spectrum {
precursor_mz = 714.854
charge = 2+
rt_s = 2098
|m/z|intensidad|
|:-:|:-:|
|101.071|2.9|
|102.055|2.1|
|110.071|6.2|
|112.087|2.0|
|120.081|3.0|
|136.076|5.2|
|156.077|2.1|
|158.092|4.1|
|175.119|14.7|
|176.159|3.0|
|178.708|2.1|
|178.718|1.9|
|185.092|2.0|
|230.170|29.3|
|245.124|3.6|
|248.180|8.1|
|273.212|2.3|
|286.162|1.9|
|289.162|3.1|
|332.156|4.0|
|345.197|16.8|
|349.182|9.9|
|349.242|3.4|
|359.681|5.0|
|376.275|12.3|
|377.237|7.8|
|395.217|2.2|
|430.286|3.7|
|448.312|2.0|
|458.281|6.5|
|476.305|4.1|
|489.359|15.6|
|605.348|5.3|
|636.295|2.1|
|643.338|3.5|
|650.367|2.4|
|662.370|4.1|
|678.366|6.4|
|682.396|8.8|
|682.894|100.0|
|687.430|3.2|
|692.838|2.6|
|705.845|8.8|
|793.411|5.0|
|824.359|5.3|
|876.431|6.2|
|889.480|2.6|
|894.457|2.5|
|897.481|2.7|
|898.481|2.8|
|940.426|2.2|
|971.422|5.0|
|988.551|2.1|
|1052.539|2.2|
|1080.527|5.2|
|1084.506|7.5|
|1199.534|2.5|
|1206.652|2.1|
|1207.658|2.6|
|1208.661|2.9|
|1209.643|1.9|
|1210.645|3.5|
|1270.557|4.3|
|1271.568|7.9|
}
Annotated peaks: 175.119 -> y1, 349.182 -> y3, 636.295 -> y6, 824.359 -> y8, 971.422 -> y9, 1084.506 -> y10, 345.197 -> b1, 458.281 -> b2, 605.348 -> b3, 662.370 -> b4, 793.411 -> b5, 894.457 -> b6, 1080.527 -> b8, 158.092 -> y1-NH3, 245.124 -> y2-NH3, 332.156 -> y3-NH3, 430.286 -> a2, 705.845 -> precursor-H2O 2+, 102.055 -> E immonium, 112.087 -> R-NH3 immonium, 120.081 -> F immonium, 230.170 -> tag ion
ID: [TMT6plex]-DLFGMTGESSR 0.99
Elemental formula: C57[13C]4H98N15[15N]O21S | Intensity explained: 36% | Bond coverage: 8 of 10 | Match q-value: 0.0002 | Observed mass: 1427.693 Da

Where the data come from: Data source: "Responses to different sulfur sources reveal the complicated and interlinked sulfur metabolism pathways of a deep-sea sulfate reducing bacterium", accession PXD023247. Origin (species): Oceanidesulfovibrio marinus. Sample conditions: run type: fraction series; strain: CS1; material: cells. The enzyme used for digestion was trypsin. These are HCD spectra acquired on Q Exactive Plus.